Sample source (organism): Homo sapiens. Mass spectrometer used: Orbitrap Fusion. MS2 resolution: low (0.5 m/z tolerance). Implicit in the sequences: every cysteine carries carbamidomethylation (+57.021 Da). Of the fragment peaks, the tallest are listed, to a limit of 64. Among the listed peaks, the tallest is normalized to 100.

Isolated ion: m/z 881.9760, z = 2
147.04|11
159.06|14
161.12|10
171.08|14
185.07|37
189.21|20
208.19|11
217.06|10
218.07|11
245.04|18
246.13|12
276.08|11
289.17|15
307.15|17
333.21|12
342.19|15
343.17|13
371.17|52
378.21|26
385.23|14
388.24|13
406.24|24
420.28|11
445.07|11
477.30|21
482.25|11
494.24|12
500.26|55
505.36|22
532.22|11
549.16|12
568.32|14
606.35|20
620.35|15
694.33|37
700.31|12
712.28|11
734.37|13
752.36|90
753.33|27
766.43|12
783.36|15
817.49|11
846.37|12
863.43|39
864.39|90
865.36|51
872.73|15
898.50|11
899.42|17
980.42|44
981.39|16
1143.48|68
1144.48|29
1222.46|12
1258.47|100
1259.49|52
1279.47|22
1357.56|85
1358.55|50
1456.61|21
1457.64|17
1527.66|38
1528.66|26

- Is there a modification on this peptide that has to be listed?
  Yes; a heavy SILAC label on K1 and a heavy SILAC label on R16.

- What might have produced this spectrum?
  K(+8.01)VAVVDYVEPSPQGTR(+10.01) (almost certain, 99%)

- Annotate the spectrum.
  y11 (1258.47), y7 (752.36), b8-H2O (864.39), y12 (1357.56), y10 (1143.48), y11 13C (1259.49), b8-H2O 13C (865.36), y12 13C (1358.55), y9 (980.42), y14 (1527.66), y1 (185.07), y10 13C (1144.48), y7 13C (753.33), y14 13C (1528.66), a4 (378.21), b4 (406.24), b5 (505.36), a5 (477.30), y13 (1456.61), b3 (307.15), y13 13C (1457.64), y9 13C (981.39), b7 (783.36), b6 (620.35), precursor-H2O^2 (872.73), b3-H2O (289.17), y5 (568.32), y7-H2O (734.37), b4-H2O (388.24), b7-NH3 (766.43), b2-H2O (218.07), a2 (208.19)

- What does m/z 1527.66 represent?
  The signal at m/z 1527.66 corresponds to y14, namely the last 14 residues (AVVDYVEPSPQGTR), charge 1+.

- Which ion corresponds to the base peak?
  m/z: 1258.47 | Ion: y11 | Description: the last 11 residues (DYVEPSPQGTR), charge 1+

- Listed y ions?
  y1, y5, y7, y9, y10, y11, y12, y13 and y14.